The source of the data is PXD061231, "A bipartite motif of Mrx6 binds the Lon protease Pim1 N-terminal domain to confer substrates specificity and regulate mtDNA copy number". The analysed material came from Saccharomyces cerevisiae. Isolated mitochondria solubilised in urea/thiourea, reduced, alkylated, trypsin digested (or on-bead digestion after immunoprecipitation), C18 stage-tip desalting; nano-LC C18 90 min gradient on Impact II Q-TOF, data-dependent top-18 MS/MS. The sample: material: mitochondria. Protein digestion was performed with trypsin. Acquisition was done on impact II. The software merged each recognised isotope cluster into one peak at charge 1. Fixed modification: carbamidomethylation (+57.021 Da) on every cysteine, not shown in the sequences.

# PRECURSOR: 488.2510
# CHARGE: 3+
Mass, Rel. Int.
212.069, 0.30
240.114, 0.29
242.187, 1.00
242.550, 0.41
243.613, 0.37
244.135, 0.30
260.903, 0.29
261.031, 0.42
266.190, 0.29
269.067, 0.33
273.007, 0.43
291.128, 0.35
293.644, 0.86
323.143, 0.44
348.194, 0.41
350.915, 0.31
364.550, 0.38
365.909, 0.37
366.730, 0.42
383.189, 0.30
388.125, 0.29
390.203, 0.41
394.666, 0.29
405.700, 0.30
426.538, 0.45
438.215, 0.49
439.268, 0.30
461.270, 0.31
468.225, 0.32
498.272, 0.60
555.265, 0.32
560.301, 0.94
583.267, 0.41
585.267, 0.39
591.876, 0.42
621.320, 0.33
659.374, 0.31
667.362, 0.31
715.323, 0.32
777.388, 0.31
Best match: KILSDEDSNINSK (prob. 0.90)
Mods: none
Molecular formula: C60H103N17O25
Monoisotopic mass: 1461.7311 Da
Precursor error: +0.0 ppm
Explained intensity: 13%
Bonds covered: 4 of 12
Protein: Membrane-anchored lipid-binding protein YSP2 (YSP2, Q06681)
Position in protein: 1012-1024
Species: Saccharomyces cerevisiae
Residues the ladder does not order: K1-I2, L3-E6, D7-N9, N11-K13
Peak assignments: b2 at 242.187; y3 at 348.194; y4 at 461.270; y7 at 777.388